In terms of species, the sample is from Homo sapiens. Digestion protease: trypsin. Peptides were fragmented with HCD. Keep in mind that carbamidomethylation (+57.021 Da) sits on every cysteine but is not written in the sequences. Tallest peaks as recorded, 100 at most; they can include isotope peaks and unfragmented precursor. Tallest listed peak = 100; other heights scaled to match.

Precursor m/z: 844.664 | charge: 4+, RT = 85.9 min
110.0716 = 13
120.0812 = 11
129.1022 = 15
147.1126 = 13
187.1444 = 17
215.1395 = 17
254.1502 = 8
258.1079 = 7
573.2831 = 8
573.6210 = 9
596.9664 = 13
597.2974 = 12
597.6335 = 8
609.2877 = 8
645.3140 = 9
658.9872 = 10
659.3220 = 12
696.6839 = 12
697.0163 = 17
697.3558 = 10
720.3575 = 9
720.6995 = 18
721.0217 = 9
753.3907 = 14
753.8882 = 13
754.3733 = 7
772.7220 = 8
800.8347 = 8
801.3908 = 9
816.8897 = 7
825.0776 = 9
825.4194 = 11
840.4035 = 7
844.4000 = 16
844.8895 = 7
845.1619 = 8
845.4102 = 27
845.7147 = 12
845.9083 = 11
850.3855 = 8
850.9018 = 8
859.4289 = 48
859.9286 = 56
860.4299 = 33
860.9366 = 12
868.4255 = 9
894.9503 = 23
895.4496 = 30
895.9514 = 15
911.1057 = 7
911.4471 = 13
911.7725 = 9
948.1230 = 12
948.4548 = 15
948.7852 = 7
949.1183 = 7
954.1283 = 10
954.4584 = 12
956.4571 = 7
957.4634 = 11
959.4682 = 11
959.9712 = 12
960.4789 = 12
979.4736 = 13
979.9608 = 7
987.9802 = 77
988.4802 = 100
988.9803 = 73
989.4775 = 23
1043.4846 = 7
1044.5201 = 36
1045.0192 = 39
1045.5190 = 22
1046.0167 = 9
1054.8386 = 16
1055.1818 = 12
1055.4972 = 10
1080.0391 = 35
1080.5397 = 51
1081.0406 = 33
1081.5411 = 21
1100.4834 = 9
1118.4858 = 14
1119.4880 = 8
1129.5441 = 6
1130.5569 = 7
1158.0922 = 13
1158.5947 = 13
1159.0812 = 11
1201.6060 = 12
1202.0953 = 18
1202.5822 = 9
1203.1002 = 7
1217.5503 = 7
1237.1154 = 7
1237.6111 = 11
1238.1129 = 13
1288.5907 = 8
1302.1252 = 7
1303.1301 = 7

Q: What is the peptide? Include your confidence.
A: LTGSSAQEEASGVALGEAPDHSYESLRVTSAQK
Confidence in the match: almost certain

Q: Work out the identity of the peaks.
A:
110.07 → immonium H
129.10 → y1-H2O
147.11 → y1
187.14 → a2
215.14 → b2
254.15 → b3-H2O
258.11 → internal QE
573.28 → y15+++
573.62 → y15+++ 13C
596.97 → y16+++
597.30 → y16+++ 13C
597.63 → y16+++ 13C2
645.31 → b7
658.99 → y18+++
659.32 → y18+++ 13C
696.68 → y19+++
697.02 → y19+++ 13C
697.36 → y19+++ 13C2
720.36 → y20+++
753.39 → y13++
753.89 → y13++ 13C
801.39 → y23+++
825.08 → y24+++
825.42 → y24+++ 13C
840.40 → parent-NH3++++
850.90 → y15-NH3++
859.43 → y15++
859.93 → y15++ 13C
860.43 → y15++ 13C2
860.94 → y15++ 13C3
894.95 → y16++
895.45 → y16++ 13C
895.95 → y16++ 13C2
911.11 → y26+++
911.45 → y26+++ 13C
948.12 → b28+++
948.45 → b28+++ 13C
948.79 → b28+++ 13C2
949.12 → b28+++ 13C3
959.47 → y17++
959.97 → y17++ 13C
960.48 → y17++ 13C2
979.47 → y18-NH3++
987.98 → y18++
988.48 → y18++ 13C
988.98 → y18++ 13C2
989.48 → y18++ 13C3
1043.48 → b11-H2O
1044.52 → y19++
1045.02 → y19++ 13C
1045.52 → y19++ 13C2
1046.02 → y19++ 13C3
1080.04 → y20++
1080.54 → y20++ 13C
1081.04 → y20++ 13C2
1081.54 → y20++ 13C3
1100.48 → b12-H2O
1118.49 → b12
1119.49 → b12 13C
1158.09 → y22++
1158.59 → y22++ 13C
1201.61 → y23++
1217.55 → b13
1237.12 → y24++
1237.61 → y24++ 13C
1238.11 → y24++ 13C2
1288.59 → b14